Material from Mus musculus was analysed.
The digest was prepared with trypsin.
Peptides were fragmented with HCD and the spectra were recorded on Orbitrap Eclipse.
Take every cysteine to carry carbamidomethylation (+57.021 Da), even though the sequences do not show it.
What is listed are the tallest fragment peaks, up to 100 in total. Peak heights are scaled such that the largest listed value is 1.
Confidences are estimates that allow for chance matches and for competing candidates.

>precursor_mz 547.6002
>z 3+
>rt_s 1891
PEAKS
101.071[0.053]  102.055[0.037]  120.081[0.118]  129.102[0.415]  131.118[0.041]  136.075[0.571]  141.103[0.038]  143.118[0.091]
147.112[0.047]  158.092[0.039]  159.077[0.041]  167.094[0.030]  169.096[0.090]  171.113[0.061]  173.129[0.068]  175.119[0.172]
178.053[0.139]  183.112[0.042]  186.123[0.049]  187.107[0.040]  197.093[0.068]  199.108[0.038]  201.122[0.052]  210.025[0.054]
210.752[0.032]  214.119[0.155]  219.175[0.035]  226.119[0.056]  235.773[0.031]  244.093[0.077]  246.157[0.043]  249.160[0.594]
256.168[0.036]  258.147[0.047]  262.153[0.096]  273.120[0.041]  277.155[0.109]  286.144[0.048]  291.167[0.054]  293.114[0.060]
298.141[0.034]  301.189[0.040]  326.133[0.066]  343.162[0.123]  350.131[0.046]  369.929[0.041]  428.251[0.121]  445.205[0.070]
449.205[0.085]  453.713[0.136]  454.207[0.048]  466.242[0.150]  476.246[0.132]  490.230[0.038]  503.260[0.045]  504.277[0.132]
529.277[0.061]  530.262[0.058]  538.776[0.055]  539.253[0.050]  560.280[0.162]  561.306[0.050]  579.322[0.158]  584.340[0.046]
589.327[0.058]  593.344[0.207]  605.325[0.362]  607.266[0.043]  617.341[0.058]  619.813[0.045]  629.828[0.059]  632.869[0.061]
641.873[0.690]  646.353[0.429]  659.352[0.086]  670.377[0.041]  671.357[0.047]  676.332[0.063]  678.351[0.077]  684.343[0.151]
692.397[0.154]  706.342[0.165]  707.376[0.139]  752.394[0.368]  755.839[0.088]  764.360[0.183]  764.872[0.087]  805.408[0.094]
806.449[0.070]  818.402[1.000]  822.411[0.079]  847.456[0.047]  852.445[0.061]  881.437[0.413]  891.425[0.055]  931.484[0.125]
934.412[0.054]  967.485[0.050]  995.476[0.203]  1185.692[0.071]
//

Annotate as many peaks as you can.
{"y1 +R": 175.119, "y3 +YQ": 466.242, "y4 +L": 579.322, "y5 +Q": 707.376, "y7 +PY": 967.485, "y9++ +RD": 619.813, "y10++ +E": 684.343, "y11++ +C": 764.360, "b7": 934.412, "y1-NH3": 158.092, "y11-NH3++": 755.839, "imm(Q)": 101.071, "imm(E)": 102.055, "imm(Y)": 136.075}

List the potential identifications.
LCERDPYQLYQR [confident, 99%]

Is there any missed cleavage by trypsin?
1, C-terminal to R4.

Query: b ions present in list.
b7.